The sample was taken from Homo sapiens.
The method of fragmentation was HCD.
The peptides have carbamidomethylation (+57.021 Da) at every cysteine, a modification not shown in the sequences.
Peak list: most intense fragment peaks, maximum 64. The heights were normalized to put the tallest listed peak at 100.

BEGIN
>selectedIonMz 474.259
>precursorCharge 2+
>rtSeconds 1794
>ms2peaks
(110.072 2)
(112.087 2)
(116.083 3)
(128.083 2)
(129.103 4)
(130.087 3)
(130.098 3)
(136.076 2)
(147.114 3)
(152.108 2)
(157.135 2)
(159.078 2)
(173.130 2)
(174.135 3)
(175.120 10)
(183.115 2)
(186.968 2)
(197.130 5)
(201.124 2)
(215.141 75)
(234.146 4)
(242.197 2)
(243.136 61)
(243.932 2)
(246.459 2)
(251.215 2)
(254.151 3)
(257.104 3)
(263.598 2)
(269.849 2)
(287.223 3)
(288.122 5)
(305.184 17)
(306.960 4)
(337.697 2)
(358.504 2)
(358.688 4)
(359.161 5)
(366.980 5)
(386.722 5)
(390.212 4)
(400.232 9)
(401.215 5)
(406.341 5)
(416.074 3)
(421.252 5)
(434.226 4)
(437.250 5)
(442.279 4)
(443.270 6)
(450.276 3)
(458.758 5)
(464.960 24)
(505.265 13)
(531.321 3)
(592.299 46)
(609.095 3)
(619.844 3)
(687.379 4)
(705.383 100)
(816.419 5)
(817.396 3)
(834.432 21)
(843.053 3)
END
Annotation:
147.11: y1
234.15: y2
305.18: y3
434.23: y4
505.27: y5
592.30: y6
705.38: y7
834.43: y8
243.14: b2
129.10: y1-H2O
130.09: y1-NH3
816.42: y8-H2O
817.40: y8-NH3
215.14: a2
159.08: internal SA
173.13: internal LS-CO
183.12: internal LS-H2O
201.12: internal LS
288.12: internal SAE
359.16: internal SAEA
What it could be:
1. LELSAEASK - 99%
Monoisotopic mass: 946.4971 Da
Share of listed intensity explained: 68%
Bonds covered: 8 of 8
From protein: HAUS augmin-like complex subunit 8 (HAUS8, Q9BT25)
Species: Homo sapiens
Neutral mass: 946.503 Da